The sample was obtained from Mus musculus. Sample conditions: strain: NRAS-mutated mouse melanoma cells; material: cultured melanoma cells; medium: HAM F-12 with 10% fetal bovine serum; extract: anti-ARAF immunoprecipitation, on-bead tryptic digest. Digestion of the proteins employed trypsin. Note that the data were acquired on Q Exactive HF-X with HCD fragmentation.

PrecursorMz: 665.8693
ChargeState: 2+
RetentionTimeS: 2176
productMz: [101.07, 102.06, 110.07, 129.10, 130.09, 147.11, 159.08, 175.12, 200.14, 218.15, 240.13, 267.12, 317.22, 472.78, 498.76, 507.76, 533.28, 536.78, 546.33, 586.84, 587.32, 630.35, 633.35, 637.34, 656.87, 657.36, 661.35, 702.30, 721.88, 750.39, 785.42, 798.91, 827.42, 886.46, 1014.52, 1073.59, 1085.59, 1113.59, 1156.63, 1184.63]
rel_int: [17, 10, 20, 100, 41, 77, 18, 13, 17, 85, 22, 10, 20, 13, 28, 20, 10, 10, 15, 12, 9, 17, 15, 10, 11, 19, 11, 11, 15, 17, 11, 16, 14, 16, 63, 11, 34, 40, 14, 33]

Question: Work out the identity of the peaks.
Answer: [(147.11, "y1"), (218.15, "y2"), (317.22, "y3"), (546.33, "y5"), (472.78, "y8++"), (1073.59, "y9"), (586.84, "y10++"), (630.35, "y11++"), (159.08, "b2"), (785.42, "b7"), (886.46, "b8"), (1014.52, "b9"), (507.76, "b9++"), (1113.59, "b10"), (1184.63, "b11"), (129.10, "y1-H2O"), (130.09, "y1-NH3"), (200.14, "y2-H2O"), (240.13, "b3-H2O"), (498.76, "b9-H2O++"), (1085.59, "a10"), (656.87, "precursor-H2O++"), (657.36, "precursor-NH3++"), (101.07, "immonium Q"), (102.06, "immonium E")]

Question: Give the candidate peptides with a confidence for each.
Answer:
* ASVEERITQVAK, 0.98

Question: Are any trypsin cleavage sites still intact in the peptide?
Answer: 1, on the C-terminal side of R6.

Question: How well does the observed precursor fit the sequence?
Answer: Since the calculated m/z is 665.8699, the error works out to -0.9 ppm.

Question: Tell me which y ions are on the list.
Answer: y1, y2, y3, y5, y8, y9, y10 and y11.